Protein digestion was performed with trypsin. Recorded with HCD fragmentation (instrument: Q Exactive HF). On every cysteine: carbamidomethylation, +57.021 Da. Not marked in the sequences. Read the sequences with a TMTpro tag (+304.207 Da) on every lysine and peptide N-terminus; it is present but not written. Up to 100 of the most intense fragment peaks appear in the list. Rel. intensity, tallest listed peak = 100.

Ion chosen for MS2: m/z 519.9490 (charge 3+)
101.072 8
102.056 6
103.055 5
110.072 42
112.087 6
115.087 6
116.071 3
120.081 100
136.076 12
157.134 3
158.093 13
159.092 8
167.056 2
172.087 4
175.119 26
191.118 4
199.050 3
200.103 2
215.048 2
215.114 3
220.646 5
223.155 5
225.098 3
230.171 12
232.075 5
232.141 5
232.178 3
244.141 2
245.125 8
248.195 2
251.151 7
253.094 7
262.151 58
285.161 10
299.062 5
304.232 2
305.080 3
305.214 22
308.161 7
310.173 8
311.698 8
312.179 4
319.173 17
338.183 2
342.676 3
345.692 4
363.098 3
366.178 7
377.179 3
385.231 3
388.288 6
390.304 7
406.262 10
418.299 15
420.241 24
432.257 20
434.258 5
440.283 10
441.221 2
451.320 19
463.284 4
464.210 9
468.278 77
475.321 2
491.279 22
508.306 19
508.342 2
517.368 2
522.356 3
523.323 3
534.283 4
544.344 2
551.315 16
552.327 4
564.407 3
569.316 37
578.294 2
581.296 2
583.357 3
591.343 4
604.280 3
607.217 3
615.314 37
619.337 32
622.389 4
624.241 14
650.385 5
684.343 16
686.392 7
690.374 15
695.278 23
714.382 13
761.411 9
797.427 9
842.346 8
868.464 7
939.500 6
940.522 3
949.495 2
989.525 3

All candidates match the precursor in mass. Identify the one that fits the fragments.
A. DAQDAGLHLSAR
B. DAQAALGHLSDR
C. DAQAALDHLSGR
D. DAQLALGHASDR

Best fit: C
Per candidate, the matched b and y ions number 6 for A, 14 for B, 18 for C and 8 for D.

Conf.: secure
Peak identities: y1 (175.119); y2 (232.141); y3 (319.173); y4 (432.257); y5 (569.316); y5 2+ (285.161); y6 (684.343); y6 2+ (342.676); y7 (797.427); y8 (868.464); y9 (939.500); y10 2+ (534.283); b1 (420.241); b2 (491.279); b3 (619.337); b4 (690.374); b5 (761.411); b7 (989.525); y1-NH3 (158.093); y2-NH3 (215.114); a2 (463.284); a3 (591.343); int(HLS) (338.183); int(LDH) (366.178); imm(Q) (101.072); imm(H) (110.072); imm(R-NH3) (112.087); whole tag (305.214)
Another precursor seems to contribute: YM(ox)VFACSDSR (3+), giving y2 (262.151); y3 (377.179); y4 (464.210); b2 (615.314); y5 (624.241); y6 (695.278); b3 (714.382); y7 (842.346)